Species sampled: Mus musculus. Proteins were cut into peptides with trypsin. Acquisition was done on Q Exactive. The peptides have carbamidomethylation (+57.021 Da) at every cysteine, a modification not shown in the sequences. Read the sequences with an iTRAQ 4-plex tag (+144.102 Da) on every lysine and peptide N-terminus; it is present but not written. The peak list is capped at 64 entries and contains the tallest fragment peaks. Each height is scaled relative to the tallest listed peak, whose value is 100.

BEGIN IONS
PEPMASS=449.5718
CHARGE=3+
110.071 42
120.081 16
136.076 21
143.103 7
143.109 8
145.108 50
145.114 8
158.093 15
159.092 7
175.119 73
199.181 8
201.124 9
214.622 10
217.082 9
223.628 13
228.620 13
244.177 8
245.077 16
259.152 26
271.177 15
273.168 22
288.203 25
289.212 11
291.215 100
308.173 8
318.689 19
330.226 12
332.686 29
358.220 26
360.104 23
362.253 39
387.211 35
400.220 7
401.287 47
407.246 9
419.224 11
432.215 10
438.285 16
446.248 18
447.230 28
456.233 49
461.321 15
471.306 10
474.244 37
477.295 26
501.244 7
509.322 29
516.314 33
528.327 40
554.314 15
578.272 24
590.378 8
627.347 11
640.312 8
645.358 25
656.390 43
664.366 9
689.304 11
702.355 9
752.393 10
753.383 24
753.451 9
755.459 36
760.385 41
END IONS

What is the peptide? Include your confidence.
  QNSLDEDLIR, probability 0.99

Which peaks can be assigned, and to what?
175.119 -> y1+; 145.108 -> whole tag; 456.233 -> b3-H2O+; 401.287 -> y3+; 760.385 -> y6+; 474.244 -> b3+; 387.211 -> b2+; 516.314 -> y4+; 645.358 -> y5+; 288.203 -> y2+; 360.104 -> int(DED); 273.168 -> b1+; 446.248 -> a3+; 158.093 -> y1-NH3+; 271.177 -> y2-NH3+; 627.347 -> y5-H2O+; 702.355 -> b5+